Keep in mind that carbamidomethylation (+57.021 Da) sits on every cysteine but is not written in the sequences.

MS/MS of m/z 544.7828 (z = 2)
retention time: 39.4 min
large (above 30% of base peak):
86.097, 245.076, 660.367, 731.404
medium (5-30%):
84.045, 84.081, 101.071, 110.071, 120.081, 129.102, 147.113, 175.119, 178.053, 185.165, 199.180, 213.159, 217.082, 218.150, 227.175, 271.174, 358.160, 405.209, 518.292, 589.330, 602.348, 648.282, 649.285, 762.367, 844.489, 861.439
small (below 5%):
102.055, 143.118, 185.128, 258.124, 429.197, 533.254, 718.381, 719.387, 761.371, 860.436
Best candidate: DELAAALTER (prob. 0.99)
Mods: none
Calculated monoisotopic mass: 1087.5510 Da
Mass error: +0.1 ppm
Intensity explained: 63%
Bond coverage: 7 of 9
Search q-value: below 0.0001
Taxon: Amycolatopsis mediterranei
Measured neutral mass: 1087.551 Da
Order not fixed by the main ion series: D1-E2, T8-E9
Marked peaks:
- y_1, 175.119
- y_3, 405.209
- y_4, 518.292
- y_5, 589.330
- y_6, 660.367
- y_7, 731.404
- y_8, 844.489
- b_2, 245.076
- b_3, 358.160
- b_4, 429.197
- a_2, 217.082
- internal LA, 185.128
- imm. E-H2O, 84.045
- imm. L/I, 86.097
- imm. E, 102.055
Probable second peptide in the scan: LLVLDAEDAK, 2+, precursor 543.81. Ions: y_1 147.113, y_2 218.150, b_2 227.175, y_5 533.254, y_6 648.282, y_7 761.371, y_8 860.436

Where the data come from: Sample from Amycolatopsis mediterranei S699. Digestion: trypsin. Analysis was carried out on Q Exactive.